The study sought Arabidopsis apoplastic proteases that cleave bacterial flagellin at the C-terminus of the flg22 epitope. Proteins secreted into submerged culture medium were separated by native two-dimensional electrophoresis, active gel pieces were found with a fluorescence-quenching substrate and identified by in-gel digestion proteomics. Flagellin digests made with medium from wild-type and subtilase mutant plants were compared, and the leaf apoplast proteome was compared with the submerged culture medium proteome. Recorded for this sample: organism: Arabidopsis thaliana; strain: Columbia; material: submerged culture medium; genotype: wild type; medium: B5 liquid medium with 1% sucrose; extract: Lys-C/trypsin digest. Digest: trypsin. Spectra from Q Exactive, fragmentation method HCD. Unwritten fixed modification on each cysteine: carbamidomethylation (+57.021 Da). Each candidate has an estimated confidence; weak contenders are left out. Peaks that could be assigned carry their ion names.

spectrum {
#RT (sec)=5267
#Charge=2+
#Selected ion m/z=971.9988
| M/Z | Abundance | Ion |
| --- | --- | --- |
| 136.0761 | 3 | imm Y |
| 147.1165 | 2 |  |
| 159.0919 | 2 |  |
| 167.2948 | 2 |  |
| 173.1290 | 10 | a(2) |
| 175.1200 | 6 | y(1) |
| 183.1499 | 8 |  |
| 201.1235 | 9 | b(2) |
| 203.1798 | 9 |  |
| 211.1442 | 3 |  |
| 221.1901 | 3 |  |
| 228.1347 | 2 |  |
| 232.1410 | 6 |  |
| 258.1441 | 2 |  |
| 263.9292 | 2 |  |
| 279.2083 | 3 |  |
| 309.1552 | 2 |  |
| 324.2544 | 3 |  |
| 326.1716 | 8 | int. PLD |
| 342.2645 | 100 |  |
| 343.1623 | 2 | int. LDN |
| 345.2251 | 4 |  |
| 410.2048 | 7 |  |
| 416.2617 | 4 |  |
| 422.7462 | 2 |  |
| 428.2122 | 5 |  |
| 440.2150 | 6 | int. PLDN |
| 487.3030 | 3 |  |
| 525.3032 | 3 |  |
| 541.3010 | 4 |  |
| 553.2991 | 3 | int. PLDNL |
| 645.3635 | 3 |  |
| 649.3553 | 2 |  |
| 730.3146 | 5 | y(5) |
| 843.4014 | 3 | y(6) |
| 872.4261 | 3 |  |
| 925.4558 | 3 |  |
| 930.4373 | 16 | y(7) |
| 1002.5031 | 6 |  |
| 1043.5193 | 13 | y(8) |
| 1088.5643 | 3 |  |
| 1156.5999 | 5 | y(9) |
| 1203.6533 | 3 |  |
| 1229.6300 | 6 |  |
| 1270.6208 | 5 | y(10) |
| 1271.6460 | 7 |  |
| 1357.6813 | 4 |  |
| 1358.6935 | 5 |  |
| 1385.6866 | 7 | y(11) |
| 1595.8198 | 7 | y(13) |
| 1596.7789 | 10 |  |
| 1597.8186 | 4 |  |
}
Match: SLFPLDNLLSLNYYDR (99%)
Modifications: none; Precursor mass error: -0.3 ppm; Matched intensity: 31%; Backbone bonds with an ion: 10 of 15; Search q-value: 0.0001; Precursor neutral mass: 1941.983 Da; Residues the ladder does not order: S1-L2, P4-L5, N12-D15